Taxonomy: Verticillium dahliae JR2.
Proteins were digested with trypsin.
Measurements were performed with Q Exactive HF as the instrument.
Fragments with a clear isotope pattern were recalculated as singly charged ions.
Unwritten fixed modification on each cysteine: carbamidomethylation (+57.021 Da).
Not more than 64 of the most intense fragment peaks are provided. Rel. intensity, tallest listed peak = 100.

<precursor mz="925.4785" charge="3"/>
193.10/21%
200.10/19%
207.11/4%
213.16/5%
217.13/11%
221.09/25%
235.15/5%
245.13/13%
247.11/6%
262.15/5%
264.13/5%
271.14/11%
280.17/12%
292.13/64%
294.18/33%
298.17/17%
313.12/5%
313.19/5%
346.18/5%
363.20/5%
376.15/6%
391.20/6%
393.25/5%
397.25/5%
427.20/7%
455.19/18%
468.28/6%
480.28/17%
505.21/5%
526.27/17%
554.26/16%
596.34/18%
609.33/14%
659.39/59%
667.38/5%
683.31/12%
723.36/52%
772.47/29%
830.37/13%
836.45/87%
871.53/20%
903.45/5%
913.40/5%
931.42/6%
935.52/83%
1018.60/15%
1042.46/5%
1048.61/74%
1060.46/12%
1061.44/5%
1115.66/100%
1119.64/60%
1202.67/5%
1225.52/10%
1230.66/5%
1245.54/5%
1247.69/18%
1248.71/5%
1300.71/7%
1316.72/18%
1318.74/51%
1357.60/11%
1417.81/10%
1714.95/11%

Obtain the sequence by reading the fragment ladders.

The precursor sits at m/z 925.4785 with charge 3+, so the neutral mass is 2773.414 Da.

y ladder, starting at 19.018 for water plus a proton, read from the C-terminus:
y2 294.18: +275.16 = a gap, perhaps F + K
y3 393.25: +99.07 = V
y4 480.28: +87.03 = S
y5 609.33: +129.05 = E
y6 723.36: +114.03 = N
y7 836.45: +113.09 = L/I
y8 935.52: +99.07 = V
y9 1048.61: +113.09 = L/I
y10 1119.64: +71.03 = A
y11 1247.69: +128.05 = Q
y12 1318.74: +71.05 = A
y13 1417.81: +99.07 = V
Step from the last y ion to MH+: 1356.61 = a stretch of undetermined residues

From a start of one proton (1.007), the b ions read from the N-terminal end:
b2 221.09: +220.08 = a gap, perhaps G + Y
b3 292.13: +71.04 = A
b4 455.19: +163.06 = Y
b5 554.26: +99.07 = V
b6 683.31: +129.05 = E
b7 830.37: +147.06 = F
b8 931.42: +101.05 = T
b9 1060.46: +129.04 = E

Between the cleavages of b 1060.46 and y 1417.81, by the precursor mass: 297.16 = a stretch of undetermined residues

Sequence with mass gaps: [220.08 Da]AYVEFTE[297.16 Da]VAQALVLNESV[275.16 Da]. L = Leu or Ile.

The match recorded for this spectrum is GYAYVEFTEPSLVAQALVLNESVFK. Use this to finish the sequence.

The gap of 220.08 is GY, calculated 220.085.
The gap of 297.16 is PSL, calculated 297.169.
The gap of 275.16 is FK, calculated 275.163.
The peptide's calculated mass is 2773.421 Da.

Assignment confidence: 0.99
Ions assigned: a_2 193.10 | int(AQ) 200.10 | int(LV) 213.16 | b_2 221.09 | a_3 264.13 | int(AQA) 271.14 | int(PSL-H2O) 280.17 | b_3 292.13 | y_2 294.18 | int(PSL) 298.17 | int(QAL) 313.19 | y_3 393.25 | int(PSLV) 397.25 | a_4 427.20 | b_4 455.19 | int(PSLVA) 468.28 | y_4 480.28 | a_5 526.27 | b_5 554.26 | int(PSLVAQ) 596.34 | y_5 609.33 | b_6 683.31 | y_6 723.36 | b_7 830.37 | y_7 836.45 | b_8-H2O 913.40 | b_8 931.42 | y_8 935.52 | b_9-H2O 1042.46 | y_9 1048.61 | b_9 1060.46 | y_10 1119.64 | y_11-NH3 1230.66 | y_11 1247.69 | y_12-H2O 1300.71 | y_12 1318.74 | y_13 1417.81 | y_16 1714.95